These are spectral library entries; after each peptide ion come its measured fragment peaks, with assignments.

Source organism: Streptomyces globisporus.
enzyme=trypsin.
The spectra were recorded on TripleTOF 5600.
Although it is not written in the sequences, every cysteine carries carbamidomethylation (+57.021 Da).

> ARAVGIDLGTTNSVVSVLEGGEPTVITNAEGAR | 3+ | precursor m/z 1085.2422
70.066 10 immonium P
72.083 10 immonium V
86.097 27 immonium L/I
175.119 19 y1
280.167 14
303.177 20 y3
398.254 12 b4
401.238 10
568.346 10 b6
617.300 10 y6
669.379 10
683.364 20
683.373 15
683.381 23 b7
683.389 15
683.401 14
683.412 11
718.329 15
718.341 17 y7
718.372 12
796.482 11 b8
831.408 20
831.419 13
831.427 13
831.436 18 y8
831.449 11
930.508 15 y9
954.530 11 b10
1111.506 11
1128.535 12
1128.553 49
1128.573 49
1128.586 99
1128.611 82 y11
1128.629 100
1128.654 24
1128.668 13
1128.677 12
1238.645 35 b13-H2O
1238.670 15
1238.686 17
1256.638 21
1256.670 22 b13
1256.705 28
1257.650 21 y12
1314.628 22
1314.652 13 y13
1314.683 13
1314.694 11
1314.709 11
1327.661 12
1327.763 11
1355.730 27 b14
1371.632 17
1371.654 20
1371.683 59 y14
1371.706 33
1371.719 18
1371.734 50
1426.790 11
1426.806 12
1435.714 32
1435.772 11
1523.828 12 b16-H2O
Estimated confidence: 99%

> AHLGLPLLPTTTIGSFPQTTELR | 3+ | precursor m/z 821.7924
70.066 13 immonium P
86.096 31 immonium L/I
120.080 20 immonium F
171.115 10
181.095 6
199.117 8
209.108 25
211.144 10
226.115 7
226.124 6
264.137 11
282.142 10
282.151 7
288.202 11 y2
322.191 11 b3
365.180 21
379.222 10
383.193 10
422.722 8
422.734 7 y7++
422.744 6
464.289 9
464.303 7
492.285 26 b5
492.304 27
590.372 11
599.367 7
619.331 7 y5
702.427 22 b7
702.449 14
702.468 13
747.404 8 y6
787.501 8
787.522 6 a8
815.493 34
815.510 41 b8
815.525 59
815.544 30
844.424 51
844.454 87 y7
844.470 76
844.491 36
844.513 7
991.504 12
991.526 21 y8
991.551 10
1078.530 11
1078.554 21 y9
1078.575 13
1078.595 9
1096.614 7
1117.547 8
1117.572 6 y10-H2O
1135.510 8
1135.559 81
1135.584 100 y10
1135.617 38
1197.638 7
1197.672 9
1197.702 12 b12-H2O
1197.728 8
1248.666 31 y11
1248.704 8
2461.415 7
Estimated confidence: 99%